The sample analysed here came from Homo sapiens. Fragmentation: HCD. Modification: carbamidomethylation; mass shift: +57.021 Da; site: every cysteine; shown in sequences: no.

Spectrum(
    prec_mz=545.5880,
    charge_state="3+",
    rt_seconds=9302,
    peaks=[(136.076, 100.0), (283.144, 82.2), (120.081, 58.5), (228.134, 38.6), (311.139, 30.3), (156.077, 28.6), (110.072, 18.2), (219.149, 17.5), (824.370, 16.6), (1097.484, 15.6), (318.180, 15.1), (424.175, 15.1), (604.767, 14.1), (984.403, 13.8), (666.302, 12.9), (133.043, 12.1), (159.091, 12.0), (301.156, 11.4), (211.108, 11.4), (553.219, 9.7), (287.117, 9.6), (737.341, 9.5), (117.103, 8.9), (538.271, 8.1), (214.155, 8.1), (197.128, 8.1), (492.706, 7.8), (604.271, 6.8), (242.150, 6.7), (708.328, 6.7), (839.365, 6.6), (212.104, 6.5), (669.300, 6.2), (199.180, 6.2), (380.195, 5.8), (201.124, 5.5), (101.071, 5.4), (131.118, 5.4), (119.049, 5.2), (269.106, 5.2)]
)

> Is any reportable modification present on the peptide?
No, there is none to report.

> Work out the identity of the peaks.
{"y1 +H": 156.077, "y2 +M": 287.117, "y3 +H": 424.175, "y4 +E": 553.219, "y5 +L": 666.302, "y6 +A": 737.341, "y7 +S": 824.370, "y8 +C": 984.403, "y8²⁺": 492.706, "y9 +L": 1097.484, "b2 +YF": 311.139, "b4 +VQ": 538.271, "y2-H2O": 269.106, "y10-H2O²⁺": 604.271, "y10-NH3²⁺": 604.767, "a2": 283.144, "internal QL-CO": 214.155, "internal VQ": 228.134, "internal QL": 242.150, "internal LEH": 380.195, "Imm-Q": 101.071, "Imm-H": 110.072, "Imm-F": 120.081, "Imm-C(cam)": 133.043, "Imm-Y": 136.076}

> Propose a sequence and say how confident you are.
YFVQLCSALEHMH
ID confidence: 99%

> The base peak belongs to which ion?
Identity of m/z 136.076: Imm-Y - the immonium ion of tyrosine.